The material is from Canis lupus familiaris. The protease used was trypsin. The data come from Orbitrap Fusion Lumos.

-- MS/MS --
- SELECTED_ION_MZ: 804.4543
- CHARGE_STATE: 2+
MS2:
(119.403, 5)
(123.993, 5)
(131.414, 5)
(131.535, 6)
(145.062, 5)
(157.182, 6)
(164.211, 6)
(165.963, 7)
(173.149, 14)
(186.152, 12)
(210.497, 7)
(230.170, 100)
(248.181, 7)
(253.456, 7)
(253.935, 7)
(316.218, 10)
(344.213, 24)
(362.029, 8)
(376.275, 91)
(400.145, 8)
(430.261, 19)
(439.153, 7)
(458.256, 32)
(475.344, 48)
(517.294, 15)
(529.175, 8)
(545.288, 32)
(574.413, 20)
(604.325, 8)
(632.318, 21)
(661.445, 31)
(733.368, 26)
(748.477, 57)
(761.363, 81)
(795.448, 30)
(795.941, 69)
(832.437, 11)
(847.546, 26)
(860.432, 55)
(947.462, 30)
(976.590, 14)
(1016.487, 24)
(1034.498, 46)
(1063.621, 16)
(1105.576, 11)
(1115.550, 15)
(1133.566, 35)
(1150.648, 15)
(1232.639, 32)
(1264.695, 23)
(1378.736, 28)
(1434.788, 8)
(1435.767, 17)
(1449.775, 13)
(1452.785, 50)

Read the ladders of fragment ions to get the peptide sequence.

Charge 2+ and m/z 804.4543 put the neutral mass of the precursor at 1606.894 Da.

In the y series, reading runs from the C-terminus and begins at water plus a proton (19.018):
y1 376.275: +357.257 = K(+229.16)
y2 475.344: +99.069 = V
y3 574.413: +99.069 = V
y4 661.445: +87.032 = S
y5 748.477: +87.032 = S
y6 847.546: +99.069 = V
y7 976.590: +129.044 = E
y8 1063.621: +87.031 = S
y9 1150.648: +87.027 = S
y10 1264.695: +114.047 = N
How far from the last y ion to MH+? 343.21 = N with the terminal +229.16

b series from the N-terminal end, starting value H+ (1.007):
b1 344.213: +343.206 = N with the terminal +229.16
b2 458.256: +114.043 = N
b3 545.288: +87.032 = S
b4 632.318: +87.030 = S
b5 761.363: +129.045 = E
b6 860.432: +99.069 = V
b7 947.462: +87.030 = S
b8 1034.498: +87.036 = S
b9 1133.566: +99.068 = V
b10 1232.639: +99.073 = V
From the last b ion to the whole peptide (MH+ - H2O): 357.25 = K(+229.16)

[TMT6plex]-NNSSEVSSVVK[TMT6plex] matches; calculated mass 1606.893 Da.

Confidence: 0.99
Fragment matches: 376.275 [y1], 475.344 [y2], 574.413 [y3], 661.445 [y4], 748.477 [y5], 847.546 [y6], 976.590 [y7], 1063.621 [y8], 1150.648 [y9], 1264.695 [y10], 344.213 [b1], 458.256 [b2], 545.288 [b3], 632.318 [b4], 761.363 [b5], 860.432 [b6], 947.462 [b7], 1034.498 [b8], 1133.566 [b9], 1232.639 [b10], 1016.487 [b8-H2O], 1115.550 [b9-H2O], 316.218 [a1], 430.261 [a2], 517.294 [a3], 604.325 [a4], 733.368 [a5], 832.437 [a6], 1105.576 [a9], 795.448 [precursor-H2O++], 795.941 [precursor-NH3++], 230.170 [whole tag]